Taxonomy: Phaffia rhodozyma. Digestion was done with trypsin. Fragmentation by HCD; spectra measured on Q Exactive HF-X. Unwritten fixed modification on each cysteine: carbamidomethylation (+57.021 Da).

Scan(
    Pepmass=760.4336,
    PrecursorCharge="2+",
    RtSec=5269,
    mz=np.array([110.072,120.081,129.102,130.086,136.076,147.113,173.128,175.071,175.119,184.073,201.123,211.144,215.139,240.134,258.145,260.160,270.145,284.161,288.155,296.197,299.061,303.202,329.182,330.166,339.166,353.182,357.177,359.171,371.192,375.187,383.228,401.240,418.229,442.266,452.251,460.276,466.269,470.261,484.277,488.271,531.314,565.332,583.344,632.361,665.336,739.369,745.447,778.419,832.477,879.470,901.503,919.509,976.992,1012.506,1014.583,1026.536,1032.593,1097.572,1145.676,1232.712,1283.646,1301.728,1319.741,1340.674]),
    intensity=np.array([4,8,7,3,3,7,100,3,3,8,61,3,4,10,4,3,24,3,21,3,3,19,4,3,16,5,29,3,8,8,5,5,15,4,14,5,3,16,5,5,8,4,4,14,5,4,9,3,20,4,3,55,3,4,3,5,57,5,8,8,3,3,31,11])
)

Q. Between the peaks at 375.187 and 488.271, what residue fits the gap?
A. The gap amounts to 113.084; the matching residue is leucine or isoleucine (L/I) at residue mass 113.084.

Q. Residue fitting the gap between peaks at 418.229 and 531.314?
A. Subtraction gives 113.085, which matches the residue mass of leucine or isoleucine (L/I) (113.084).

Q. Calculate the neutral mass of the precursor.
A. The m/z less the proton mass (1.00728), all multiplied by 2, is 1518.853 Da.

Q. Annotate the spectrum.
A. {"129.102": "y1-H2O", "130.086": "y1-NH3", "147.113": "y1", "173.128": "a2", "175.071": "int. SS", "201.123": "b2", "215.139": "int. LT", "260.160": "a3", "270.145": "b3-H2O", "288.155": "b3", "303.202": "y3", "330.166": "int. TID", "357.177": "b4-H2O", "375.187": "b4", "401.240": "int. SSIL", "418.229": "y4", "460.276": "a5", "470.261": "b5-H2O", "488.271": "b5", "531.314": "y5", "583.344": "b6-H2O", "632.361": "y6", "745.447": "y7", "832.477": "y8", "901.503": "y9-H2O", "919.509": "y9", "1014.583": "y10-H2O", "1032.593": "y10", "1145.676": "y11", "1232.712": "y12", "1301.728": "y13-H2O", "1319.741": "y13"}

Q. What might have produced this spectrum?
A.
- TVSSILSSLTIDGVK | 99%
Probable co-eluting peptide: GTVAFASGLHGWAFTLNTFAGR, charge 3, m/z 761.05; its peaks: y1 175.119, b3 258.145, b4 329.182, y6 665.336, y7 778.419, y8 879.470, y9 1026.536, y10 1097.572, y11 1283.646, y12 1340.674